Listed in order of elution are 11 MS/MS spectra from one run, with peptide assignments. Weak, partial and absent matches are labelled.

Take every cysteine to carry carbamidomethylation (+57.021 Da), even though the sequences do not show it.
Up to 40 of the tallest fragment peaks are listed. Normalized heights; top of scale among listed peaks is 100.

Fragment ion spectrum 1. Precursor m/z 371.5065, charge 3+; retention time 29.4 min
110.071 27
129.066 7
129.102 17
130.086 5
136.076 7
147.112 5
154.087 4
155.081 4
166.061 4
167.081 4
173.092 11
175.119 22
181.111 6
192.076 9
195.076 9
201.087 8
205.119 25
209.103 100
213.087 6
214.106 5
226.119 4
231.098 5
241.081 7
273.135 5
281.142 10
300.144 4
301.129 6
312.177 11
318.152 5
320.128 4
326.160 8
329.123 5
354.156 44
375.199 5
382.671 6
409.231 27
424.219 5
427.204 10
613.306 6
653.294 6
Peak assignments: 110.071 (H immonium), 175.119 (y1+), 375.199 (y3+), 320.128 (b5++)
Candidates:
* DHRDDVAER | 0.90

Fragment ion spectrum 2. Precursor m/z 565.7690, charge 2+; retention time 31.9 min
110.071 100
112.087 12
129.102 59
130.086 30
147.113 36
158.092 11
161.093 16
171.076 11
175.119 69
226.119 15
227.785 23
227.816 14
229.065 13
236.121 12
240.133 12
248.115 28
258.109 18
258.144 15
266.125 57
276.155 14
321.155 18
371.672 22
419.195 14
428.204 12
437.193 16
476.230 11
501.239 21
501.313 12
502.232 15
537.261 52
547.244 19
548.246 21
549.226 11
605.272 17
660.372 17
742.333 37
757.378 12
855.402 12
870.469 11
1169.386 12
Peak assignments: 110.071 (H immonium), 129.102 (y1-H2O+), 742.333 (y6+), 147.113 (y1+), 130.086 (y1-NH3+), 371.672 (y6++), 258.109 (b3-H2O+), 605.272 (y5+), 161.093 (a2+), 258.144 (y2-H2O+), 419.195 (b8-H2O++), 276.155 (y2+), 476.230 (y4+), 171.076 (b2-H2O+)
Candidates:
* TSSIHEAEEK | 0.99

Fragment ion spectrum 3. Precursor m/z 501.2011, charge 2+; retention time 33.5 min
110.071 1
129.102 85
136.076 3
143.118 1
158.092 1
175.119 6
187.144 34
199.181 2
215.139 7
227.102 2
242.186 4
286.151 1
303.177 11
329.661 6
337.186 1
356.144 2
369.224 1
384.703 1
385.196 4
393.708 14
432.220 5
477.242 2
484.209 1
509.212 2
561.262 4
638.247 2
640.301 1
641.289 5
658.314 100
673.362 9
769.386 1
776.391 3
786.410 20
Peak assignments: 175.119 (y1+), 136.076 (Y immonium), 509.212 (y4+), 638.247 (y5+), 158.092 (y1-NH3+)
Candidates:
* EAYECSSR | 0.90
Probable second peptide in the scan: TLKPEEQR (2+, m/z 500.77): 215.139 (b2+), 303.177 (y2+), 432.220 (y3+), 561.262 (y4+), 658.314 (y5+), 786.410 (y6+)

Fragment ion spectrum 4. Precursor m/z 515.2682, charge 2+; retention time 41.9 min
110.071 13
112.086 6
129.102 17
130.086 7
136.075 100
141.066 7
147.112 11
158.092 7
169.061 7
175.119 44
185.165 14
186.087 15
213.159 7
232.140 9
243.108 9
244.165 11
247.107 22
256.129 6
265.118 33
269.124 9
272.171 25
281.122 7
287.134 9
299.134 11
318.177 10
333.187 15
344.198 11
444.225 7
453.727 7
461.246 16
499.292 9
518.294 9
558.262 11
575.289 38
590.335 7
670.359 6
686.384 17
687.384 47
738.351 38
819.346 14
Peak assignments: 129.102 (y1-H2O+), 686.384 (y7+), 186.087 (b2+), 147.112 (y1+), 318.177 (y3+), 243.108 (b3+), 518.294 (y5+), 158.092 (a2+), 130.086 (y1-NH3+), 169.061 (b2-NH3+)
Candidates:
* ANGTPASLNGK | 0.90
Probable second peptide in the scan: EYYNQTGR (2+, m/z 515.73): 175.119 (y1+), 232.140 (y2+), 333.187 (y3+), 461.246 (y4+), 575.289 (y5+), 738.351 (y6+)

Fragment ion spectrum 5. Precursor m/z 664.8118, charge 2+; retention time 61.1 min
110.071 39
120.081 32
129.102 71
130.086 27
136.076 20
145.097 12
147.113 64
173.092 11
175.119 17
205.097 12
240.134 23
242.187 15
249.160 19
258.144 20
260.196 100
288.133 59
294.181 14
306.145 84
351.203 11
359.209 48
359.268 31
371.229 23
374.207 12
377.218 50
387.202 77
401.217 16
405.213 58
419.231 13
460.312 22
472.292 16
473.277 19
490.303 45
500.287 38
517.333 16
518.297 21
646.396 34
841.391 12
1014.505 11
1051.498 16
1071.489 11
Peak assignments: 129.102 (y1-H2O+), 147.113 (y1+), 130.086 (y1-NH3+), 240.134 (b3-H2O+), 136.076 (Y immonium), 258.144 (b3+), 841.391 (y7+), 1071.489 (y9+)
Candidates:
* GSITEYTATEEK | 0.90

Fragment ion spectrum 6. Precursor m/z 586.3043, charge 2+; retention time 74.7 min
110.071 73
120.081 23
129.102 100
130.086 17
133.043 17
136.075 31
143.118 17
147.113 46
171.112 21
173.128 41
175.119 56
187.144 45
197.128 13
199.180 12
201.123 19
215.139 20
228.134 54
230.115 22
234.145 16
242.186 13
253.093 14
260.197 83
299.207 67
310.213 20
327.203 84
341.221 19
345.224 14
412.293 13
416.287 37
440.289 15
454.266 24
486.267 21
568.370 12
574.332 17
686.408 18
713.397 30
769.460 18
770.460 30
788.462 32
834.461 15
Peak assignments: 129.102 (y1-H2O+), 147.113 (y1+), 686.408 (y6+), 130.086 (y1-NH3+), 133.043 (a1+), 234.145 (y2+)
Candidates:
* CPVEPELISK | 0.90

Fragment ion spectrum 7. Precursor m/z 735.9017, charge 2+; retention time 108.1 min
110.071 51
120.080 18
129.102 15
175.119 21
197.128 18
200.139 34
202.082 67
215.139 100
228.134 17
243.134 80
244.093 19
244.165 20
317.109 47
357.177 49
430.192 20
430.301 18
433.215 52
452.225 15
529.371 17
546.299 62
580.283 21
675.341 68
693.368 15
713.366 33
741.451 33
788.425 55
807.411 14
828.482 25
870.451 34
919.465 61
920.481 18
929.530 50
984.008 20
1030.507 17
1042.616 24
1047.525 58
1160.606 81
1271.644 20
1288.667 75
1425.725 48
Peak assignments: 215.139 (b2+), 244.165 (y2+), 197.128 (b2-H2O+), 129.102 (y1-H2O+)
Candidates:
* LTADISWAVNGVPK | 0.60

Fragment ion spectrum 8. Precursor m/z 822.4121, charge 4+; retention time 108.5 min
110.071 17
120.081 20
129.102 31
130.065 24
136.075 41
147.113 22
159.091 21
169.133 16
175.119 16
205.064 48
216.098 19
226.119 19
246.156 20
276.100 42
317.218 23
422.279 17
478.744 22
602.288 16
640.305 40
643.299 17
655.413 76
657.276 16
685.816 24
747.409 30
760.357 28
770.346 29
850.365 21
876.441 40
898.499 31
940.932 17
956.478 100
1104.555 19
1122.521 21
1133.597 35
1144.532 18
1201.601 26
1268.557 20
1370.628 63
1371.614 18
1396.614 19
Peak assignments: 655.413 (y6+), 1133.597 (b10+), 898.499 (y8+), 129.102 (y1-H2O+), 317.218 (y3+), 147.113 (y1+), 159.091 (W immonium), 1122.521 (b21-NH3++), 422.279 (b4+)
Candidates:
* KPPVPLDWAEVQSQGEANADQQNEPQLGLK | 0.60
Probable second peptide in the scan: FNEEHIPDSPFVVPVASPSGDAR (3+, m/z 823.07): 175.119 (y1+), 246.156 (y2+), 602.288 (y6+), 760.357 (y8+), 770.346 (b6+), 956.478 (y10+)

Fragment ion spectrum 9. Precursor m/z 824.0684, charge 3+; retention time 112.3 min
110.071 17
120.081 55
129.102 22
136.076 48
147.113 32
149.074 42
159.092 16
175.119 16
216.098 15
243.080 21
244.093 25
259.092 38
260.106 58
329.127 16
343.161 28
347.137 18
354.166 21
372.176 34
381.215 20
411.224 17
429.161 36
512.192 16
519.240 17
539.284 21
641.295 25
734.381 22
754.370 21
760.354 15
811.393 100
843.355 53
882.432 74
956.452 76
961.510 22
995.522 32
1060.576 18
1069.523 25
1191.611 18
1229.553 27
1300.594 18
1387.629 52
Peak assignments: 811.393 (y8+), 882.432 (y9+), 120.081 (F immonium), 136.076 (Y immonium), 259.092 (b2+), 429.161 (int PSED), 372.176 (b3+), 147.113 (y1+), 995.522 (y10+), 129.102 (y1-H2O+), 754.370 (y7+), 354.166 (b3-H2O+), 539.284 (y5+), 519.240 (b4+), 411.224 (y3+), 216.098 (int SQ)
Candidates:
* EELFVGSLPSEDTALAGSQGATYK | 0.90
Probable second peptide in the scan: MQSACLLSDMESFK (2+, m/z 823.86): 260.106 (b2+), 347.137 (b3+), 381.215 (y3+), 641.295 (y5+), 843.355 (y7+), 1069.523 (y9+), 1229.553 (y10+), 1300.594 (y11+), 1387.629 (y12+)

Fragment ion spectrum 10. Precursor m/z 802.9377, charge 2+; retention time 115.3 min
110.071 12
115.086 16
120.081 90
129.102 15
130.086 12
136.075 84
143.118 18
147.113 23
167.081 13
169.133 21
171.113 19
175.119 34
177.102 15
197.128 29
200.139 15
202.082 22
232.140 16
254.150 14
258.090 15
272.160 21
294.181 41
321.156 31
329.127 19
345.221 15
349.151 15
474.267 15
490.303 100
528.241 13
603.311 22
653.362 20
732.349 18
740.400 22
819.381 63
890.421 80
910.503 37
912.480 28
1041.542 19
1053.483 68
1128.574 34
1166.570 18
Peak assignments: 120.081 (F immonium), 136.075 (Y immonium), 197.128 (b2+), 147.113 (y1+), 169.133 (a2+), 129.102 (y1-H2O+), 130.086 (y1-NH3+)
Candidates:
* VPVNLLNSPDFYVK | 0.55
Probable second peptide in the scan: SGGFQSMGLSYPVFK (2+, m/z 802.89): 202.082 (b3+), 294.181 (y2+), 349.151 (b4+), 490.303 (y4+), 653.362 (y5+), 740.400 (y6+), 910.503 (y8+), 1041.542 (y9+), 1128.574 (y10+)

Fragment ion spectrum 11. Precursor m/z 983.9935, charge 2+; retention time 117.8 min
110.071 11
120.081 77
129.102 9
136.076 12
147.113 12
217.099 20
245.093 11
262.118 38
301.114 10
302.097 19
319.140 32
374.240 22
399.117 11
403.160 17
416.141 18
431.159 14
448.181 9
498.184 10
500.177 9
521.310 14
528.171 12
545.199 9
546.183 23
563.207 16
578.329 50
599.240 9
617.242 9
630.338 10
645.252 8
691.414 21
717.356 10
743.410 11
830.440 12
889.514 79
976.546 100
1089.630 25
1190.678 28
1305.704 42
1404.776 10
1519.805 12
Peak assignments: 976.546 (y9+), 889.514 (y8+), 120.081 (F immonium), 578.329 (y5+), 1305.704 (y12+), 262.118 (b2+), 319.140 (b3+), 1190.678 (y11+), 1089.630 (y10+), 546.183 (b5-NH3+), 374.240 (y3+), 691.414 (y6+), 302.097 (int GED), 416.141 (int NGED), 563.207 (b5+), 431.159 (b4-NH3+), 521.310 (y4+), 147.113 (y1+), 1519.805 (y14+), 245.093 (b2-NH3+), 1404.776 (y13+), 301.114 (int NGE), 545.199 (b5-H2O+), 129.102 (y1-H2O+), 448.181 (b4+), 645.252 (b6-NH3+)
Candidates:
* FNGEDVDTISPTLGFNIK | 0.99

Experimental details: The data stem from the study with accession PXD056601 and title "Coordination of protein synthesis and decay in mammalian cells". The sample comes from Mus musculus. Protein cleavage by trypsin. The fragmentation method was HCD, and the measurements were made on Orbitrap Exploris 480.